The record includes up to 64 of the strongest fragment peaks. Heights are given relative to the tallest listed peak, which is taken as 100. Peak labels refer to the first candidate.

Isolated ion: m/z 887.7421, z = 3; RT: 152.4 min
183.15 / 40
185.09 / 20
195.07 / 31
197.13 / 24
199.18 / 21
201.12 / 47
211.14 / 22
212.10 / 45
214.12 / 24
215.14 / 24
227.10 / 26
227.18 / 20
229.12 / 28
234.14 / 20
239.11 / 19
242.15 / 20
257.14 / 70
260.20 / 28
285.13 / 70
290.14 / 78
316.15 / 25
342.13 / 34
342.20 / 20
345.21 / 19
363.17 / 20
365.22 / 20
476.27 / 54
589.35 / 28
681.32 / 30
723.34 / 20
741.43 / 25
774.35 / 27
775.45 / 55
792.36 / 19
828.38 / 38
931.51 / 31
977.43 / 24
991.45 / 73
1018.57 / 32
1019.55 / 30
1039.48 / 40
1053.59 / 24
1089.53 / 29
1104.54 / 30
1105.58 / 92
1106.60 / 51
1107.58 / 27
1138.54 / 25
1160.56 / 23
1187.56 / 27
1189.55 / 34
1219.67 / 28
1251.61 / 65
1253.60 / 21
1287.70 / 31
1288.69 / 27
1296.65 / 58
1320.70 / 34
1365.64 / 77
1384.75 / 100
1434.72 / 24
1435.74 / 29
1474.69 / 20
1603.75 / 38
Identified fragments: 290.14 (y(2)+ +DR), 681.32 (y(5)+ +YLD), 828.38 (y(6)+ +F), 991.45 (y(7)+ +Y), 1104.54 (y(8)+ +I), 1251.61 (y(9)+ +F), 1365.64 (y(10)+ +N), 1603.75 (y(12)+ +TH), 1160.56 (y(18)++), 285.13 (b(2)+ +HF), 792.36 (b(7)+), 977.43 (y(15)-NH3++), 1253.60 (y(20)-H2O++), 774.35 (b(7)-H2O+), 257.14 (a(2)+)
Likeliest peptide: HFGSYVTHETHNFIYFYLDDR (confidence 99%)
Elemental formula: C125H165N31O35 | Share of listed intensity explained: 30% | Backbone bonds with an ion: 11 of 20 | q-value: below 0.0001 | Taxon: Schistosoma mansoni | Measured neutral mass: 2660.204 Da | Stretches of unproven order: H1-F2, S4-T7, H8-E9, T10-H11, Y17-D19, D20-R21

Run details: The specimen is from Schistosoma mansoni. Adult worms perfused from mice at 45 days, fixed in RNAlater, microdissected; sonicated, RapiGest denaturation, reduction/alkylation, trypsin digestion; nano-LC-MS/MS DDA on Q Exactive HF, Orbitrap Fusion (CID/HCD) or Q Exactive (geLC). Experimental condition: material: male posterior third (back end); time: adult, 45 days after mouse infection; sex: male. Proteins were cut into peptides with trypsin.